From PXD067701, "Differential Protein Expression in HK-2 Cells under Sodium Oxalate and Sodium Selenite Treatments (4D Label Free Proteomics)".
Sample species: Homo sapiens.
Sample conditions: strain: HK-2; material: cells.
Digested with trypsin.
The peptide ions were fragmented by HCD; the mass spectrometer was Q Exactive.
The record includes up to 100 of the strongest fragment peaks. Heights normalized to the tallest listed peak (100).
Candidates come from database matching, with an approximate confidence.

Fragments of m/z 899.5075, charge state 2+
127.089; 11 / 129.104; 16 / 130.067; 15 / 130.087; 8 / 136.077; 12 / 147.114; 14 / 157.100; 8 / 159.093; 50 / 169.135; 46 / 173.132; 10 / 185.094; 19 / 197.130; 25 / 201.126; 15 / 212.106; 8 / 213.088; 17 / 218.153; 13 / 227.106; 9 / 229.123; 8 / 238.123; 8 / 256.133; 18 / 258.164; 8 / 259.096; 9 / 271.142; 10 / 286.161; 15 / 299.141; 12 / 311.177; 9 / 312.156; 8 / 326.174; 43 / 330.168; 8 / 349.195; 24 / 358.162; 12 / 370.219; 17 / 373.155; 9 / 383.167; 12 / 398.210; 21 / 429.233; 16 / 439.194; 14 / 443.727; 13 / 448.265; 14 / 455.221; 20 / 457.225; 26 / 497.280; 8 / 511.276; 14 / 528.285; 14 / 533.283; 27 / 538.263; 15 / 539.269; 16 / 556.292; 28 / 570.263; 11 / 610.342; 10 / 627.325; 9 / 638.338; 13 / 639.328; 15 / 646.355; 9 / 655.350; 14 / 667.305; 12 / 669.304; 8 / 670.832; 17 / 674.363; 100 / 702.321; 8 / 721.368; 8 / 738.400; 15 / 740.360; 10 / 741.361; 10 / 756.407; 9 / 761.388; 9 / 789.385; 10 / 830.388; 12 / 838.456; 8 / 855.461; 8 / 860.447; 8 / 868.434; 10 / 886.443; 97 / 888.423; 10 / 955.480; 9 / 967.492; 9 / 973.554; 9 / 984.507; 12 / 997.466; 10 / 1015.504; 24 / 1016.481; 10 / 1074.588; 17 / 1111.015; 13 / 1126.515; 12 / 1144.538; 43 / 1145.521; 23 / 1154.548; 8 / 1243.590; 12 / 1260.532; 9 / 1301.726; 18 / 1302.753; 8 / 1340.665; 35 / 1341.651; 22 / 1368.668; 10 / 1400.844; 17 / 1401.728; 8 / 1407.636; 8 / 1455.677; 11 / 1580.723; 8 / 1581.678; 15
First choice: SPNVVNLTLVDLPGMTK (prob. 90%)
Mods: none
Calculated monoisotopic mass: 1796.9706 Da
Matched intensity: 13%
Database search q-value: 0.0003
Source protein: Dynamin-1-like protein (DNM1L, O00429)
Protein positions: 136-152
Organism: Homo sapiens
Observed mass: 1797.000 Da
Cleavage: one end was not made by the enzyme
Order not shown by the fragments: S1-P2, N6-L7, P13-T16
Labelled peaks: y1+ = 147.114, y5+ = 533.283, y6+ = 646.355, y7+ = 761.388, y8+ = 860.447, y9+ = 973.554, y10+ = 1074.588, y12+ = 1301.726, b2+ = 185.094, b3+ = 299.141, b4+ = 398.210, b5+ = 497.280, y1-H2O+ = 129.104, y1-NH3+ = 130.087, a2+ = 157.100, a3+ = 271.142